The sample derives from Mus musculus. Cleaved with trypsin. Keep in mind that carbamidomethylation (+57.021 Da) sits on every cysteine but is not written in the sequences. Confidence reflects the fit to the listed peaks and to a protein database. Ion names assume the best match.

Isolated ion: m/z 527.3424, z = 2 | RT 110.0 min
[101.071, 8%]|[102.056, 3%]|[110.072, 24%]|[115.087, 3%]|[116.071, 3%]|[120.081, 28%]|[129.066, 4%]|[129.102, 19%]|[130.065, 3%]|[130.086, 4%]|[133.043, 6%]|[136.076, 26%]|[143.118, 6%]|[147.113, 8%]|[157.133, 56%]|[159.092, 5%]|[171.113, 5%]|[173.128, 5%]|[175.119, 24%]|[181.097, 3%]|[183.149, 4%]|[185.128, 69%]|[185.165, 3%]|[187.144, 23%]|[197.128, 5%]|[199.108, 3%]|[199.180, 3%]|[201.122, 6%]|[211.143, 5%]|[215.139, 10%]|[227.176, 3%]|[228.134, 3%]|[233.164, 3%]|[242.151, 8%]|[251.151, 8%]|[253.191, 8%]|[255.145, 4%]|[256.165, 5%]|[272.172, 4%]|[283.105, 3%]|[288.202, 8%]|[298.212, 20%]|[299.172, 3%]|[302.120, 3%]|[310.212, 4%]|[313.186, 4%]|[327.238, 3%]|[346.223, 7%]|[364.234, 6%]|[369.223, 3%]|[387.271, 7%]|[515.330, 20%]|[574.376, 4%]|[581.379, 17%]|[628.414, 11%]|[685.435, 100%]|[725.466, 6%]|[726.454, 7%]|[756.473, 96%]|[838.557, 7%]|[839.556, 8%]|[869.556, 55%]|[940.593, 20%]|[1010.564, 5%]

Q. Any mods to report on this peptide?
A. No.

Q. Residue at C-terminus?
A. That is arginine (R).

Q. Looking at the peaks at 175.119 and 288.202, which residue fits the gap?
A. The separation is 113.083, consistent with leucine or isoleucine (L/I) at residue mass 113.084.

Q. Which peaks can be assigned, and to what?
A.
175.119  y1
288.202  y2
387.271  y3
515.330  y4
628.414  y5
685.435  y6
756.473  y7
869.556  y8
940.593  y9
185.128  b2
298.212  b3
157.133  a2
129.066  internal-AG
143.118  internal-GL-CO
171.113  internal-GL
228.134  internal-QV
242.151  internal-LQ
256.165  internal-ALA
299.172  internal-GLQ
313.186  internal-ALAG
101.071  Imm-Q

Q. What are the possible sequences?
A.
* LALAGLQVLR [secure, 99%]

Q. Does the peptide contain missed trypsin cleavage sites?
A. The peptide contains none.

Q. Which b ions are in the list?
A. b2 and b3.